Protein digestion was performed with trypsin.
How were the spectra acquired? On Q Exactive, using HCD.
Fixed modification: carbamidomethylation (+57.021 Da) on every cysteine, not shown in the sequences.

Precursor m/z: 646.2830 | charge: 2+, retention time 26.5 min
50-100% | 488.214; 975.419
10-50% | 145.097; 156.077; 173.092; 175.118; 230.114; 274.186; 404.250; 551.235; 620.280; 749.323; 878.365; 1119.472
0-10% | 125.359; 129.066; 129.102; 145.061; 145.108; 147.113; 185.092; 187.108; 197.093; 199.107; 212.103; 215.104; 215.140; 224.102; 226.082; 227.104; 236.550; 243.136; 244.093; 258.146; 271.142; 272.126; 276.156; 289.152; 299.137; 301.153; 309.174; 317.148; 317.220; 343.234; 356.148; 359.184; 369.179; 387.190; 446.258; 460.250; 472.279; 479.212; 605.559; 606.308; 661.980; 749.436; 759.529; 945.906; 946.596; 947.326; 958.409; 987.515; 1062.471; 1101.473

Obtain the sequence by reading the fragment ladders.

Neutral precursor mass: 1290.551 Da, from m/z 646.2830 at charge 2+.

y ladder, read from the C-terminal end, beginning with water plus a proton (19.018):
y1 175.118: +156.100 = R
y2 274.186: +99.068 = V
y(n) 460.250: +186.064 = a mass that would fit W, or A + D, or E + G
y(n) 620.280: +160.030 = C(+57.02)
y(n) 749.323: +129.043 = E
y(n) 878.365: +129.042 = E
y(n) 975.419: +97.054 = P
y(n) 1119.472: +144.053 = a mass that would fit G + S
From: last y ion; to: whole peptide (MH+); difference: 172.09 = a mass that would fit A + T

Reading the b ions from the N-terminus, with a proton (1.007) as the start:
b2 173.092: +172.085 = a mass that would fit A + T
b3 230.114: +57.022 = G
b4 317.148: +87.034 = S

Combined: (172.085 Da)GSPEEC(186.064 Da)VR. These steps give only the mass of each gap.

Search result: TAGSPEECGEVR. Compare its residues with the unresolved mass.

TA accounts for the 172.085 gap (calc. 172.085).
GE accounts for the 186.064 gap (calc. 186.064).
The whole peptide comes to 1290.551 Da, against 1290.551 measured.

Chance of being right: 99%
Ion assignments: 129.066 -> internal AG, 145.061 -> internal GS, 145.097 -> a2, 173.092 -> b2, 175.118 -> y1, 185.092 -> internal SP, 199.107 -> internal PE-CO, 212.103 -> b3-H2O, 227.104 -> internal PE, 230.114 -> b3, 274.186 -> y2, 289.152 -> a4, 299.137 -> b4-H2O, 317.148 -> b4, 460.250 -> y4, 479.212 -> y8-H2O(2+), 488.214 -> y8(2+), 551.235 -> y10-H2O(2+), 620.280 -> y5, 749.323 -> y6, 878.365 -> y7, 975.419 -> y8, 1101.473 -> y10-H2O, 1119.472 -> y10